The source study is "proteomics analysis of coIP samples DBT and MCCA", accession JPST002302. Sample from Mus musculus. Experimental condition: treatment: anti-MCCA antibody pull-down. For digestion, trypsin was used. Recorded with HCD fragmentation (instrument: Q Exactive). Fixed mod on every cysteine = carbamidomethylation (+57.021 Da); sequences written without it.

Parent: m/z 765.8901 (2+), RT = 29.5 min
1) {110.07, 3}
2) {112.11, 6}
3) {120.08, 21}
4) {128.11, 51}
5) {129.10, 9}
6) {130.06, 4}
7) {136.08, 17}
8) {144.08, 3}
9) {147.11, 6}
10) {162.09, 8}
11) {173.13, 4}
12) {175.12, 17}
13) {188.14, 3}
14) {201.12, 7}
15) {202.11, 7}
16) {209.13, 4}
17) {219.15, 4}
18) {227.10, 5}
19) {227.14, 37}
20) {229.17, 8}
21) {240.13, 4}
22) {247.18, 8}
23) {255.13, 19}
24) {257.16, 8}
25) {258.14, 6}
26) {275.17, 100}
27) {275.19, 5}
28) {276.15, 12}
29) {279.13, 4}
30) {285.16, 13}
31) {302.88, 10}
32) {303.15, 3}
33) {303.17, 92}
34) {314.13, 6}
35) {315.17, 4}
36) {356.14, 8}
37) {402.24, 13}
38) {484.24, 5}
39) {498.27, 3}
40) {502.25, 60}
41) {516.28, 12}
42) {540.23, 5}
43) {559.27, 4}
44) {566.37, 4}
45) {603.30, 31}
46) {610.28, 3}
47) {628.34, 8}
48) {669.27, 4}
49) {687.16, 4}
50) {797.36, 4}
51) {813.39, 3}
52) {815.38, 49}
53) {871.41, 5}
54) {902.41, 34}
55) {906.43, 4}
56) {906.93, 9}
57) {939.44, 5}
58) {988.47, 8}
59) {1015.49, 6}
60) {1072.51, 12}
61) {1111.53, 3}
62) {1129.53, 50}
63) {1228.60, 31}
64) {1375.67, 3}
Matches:
- [Acetyl]-IFVGGLSPDTPEEK, highly likely, 85%
Explained intensity: 74% | Bonds covered: 11 of 13 | Measured neutral mass: 1529.766 Da | Order taken from the database: P8-D9, P11-E12
Interpreted peaks: immonium F 120.08; a1 128.11; y1-H2O 129.10; y1 147.11; int LS-CO 173.13; int LS 201.12; int PE 227.10; y2-H2O 258.14; a2 275.17; y2 276.15; b2-H2O 285.16; b2 303.17; int PDT 314.13; int GGLS 315.17; int PEE 356.14; b3 402.24; y4-H2O 484.24; b5-H2O 498.27; y4 502.25; b5 516.28; int PDTPE 540.23; y5 603.30; int PDTPEE 669.27; y7-H2O 797.36; y7 815.38; y8 902.41; y9 1015.49; y10 1072.51; y11-H2O 1111.53; y11 1129.53; y12 1228.60; y13 1375.67